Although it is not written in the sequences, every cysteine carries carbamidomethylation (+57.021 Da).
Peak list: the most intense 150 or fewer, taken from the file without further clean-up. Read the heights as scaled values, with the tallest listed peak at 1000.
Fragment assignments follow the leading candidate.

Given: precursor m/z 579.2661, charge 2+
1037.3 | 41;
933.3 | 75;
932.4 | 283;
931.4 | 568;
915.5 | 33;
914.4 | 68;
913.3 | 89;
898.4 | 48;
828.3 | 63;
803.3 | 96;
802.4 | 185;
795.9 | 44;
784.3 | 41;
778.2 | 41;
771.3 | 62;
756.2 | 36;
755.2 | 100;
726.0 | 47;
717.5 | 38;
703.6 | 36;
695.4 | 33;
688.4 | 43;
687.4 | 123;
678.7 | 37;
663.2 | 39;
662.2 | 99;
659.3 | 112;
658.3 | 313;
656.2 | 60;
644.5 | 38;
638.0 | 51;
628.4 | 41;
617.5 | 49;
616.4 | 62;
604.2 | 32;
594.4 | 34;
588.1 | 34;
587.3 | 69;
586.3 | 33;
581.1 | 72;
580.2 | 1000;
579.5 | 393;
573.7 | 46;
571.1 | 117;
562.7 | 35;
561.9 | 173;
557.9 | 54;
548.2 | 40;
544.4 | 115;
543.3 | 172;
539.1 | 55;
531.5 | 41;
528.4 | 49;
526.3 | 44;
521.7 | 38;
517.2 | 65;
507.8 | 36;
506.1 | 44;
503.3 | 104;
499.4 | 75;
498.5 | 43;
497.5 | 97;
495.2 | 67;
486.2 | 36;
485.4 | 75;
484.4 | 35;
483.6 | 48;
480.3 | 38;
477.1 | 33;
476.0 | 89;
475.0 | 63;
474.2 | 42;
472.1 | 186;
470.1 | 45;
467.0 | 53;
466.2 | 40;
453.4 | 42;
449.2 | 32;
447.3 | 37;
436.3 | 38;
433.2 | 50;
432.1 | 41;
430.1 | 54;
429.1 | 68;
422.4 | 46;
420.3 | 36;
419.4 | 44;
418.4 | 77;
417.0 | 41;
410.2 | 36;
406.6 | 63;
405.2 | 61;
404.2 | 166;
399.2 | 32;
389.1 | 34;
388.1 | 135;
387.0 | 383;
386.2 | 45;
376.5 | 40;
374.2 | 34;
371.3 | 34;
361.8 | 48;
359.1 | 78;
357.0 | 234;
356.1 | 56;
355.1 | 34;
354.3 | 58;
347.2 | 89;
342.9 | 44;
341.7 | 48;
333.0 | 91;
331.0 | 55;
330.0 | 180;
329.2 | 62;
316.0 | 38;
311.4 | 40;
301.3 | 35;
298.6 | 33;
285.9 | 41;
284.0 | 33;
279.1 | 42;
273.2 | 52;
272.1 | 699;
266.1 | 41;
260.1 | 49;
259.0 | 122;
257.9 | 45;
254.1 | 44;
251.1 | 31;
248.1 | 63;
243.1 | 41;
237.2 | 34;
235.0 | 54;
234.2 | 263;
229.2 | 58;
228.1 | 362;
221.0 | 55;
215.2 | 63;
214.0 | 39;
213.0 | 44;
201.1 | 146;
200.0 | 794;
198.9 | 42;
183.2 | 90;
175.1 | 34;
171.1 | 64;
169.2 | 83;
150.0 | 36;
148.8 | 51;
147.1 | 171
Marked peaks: 175.1: y1 +R | 272.1: y2 +P | 658.3: y6 | 259.0: b2 +(pyro)-QM(ox) | 330.0: b3 +A | 587.3: b6 +GIS | 254.1: y2-18 | 466.2: y4-18 | 656.2: b7-18 | 359.1: a4 | 472.1: a5 | 387.0: b4 or y3 | 659.3: y6 isotope
Candidates: {"(pyro)-QM(ox)AGISSPDPR": "very strong, 99%"}
Modifications: cyclisation to pyroglutamate on the N-terminus and oxidation on M2
Formula: C47H76N14O18S
Calculated mass: 1156.5183 Da
Precursor mass error: -0.5 ppm
Intensity explained: 17%
Cleavages seen: 6 of 10
From protein: Ribosome-recycling factor (frr, D6GRA3)
Location: 53-63
Residues the ladder does not order: Q1-M2, G4-I5, S7-D9

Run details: Sample species: Filifactor alocis. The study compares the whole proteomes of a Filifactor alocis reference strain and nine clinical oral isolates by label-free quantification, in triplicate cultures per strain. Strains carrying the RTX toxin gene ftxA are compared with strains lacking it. The proteins were cleaved with trypsin. The spectra come from Orbitrap Fusion, and fragmentation was by HCD. The fragment scans are low resolution (about ±0.5 m/z).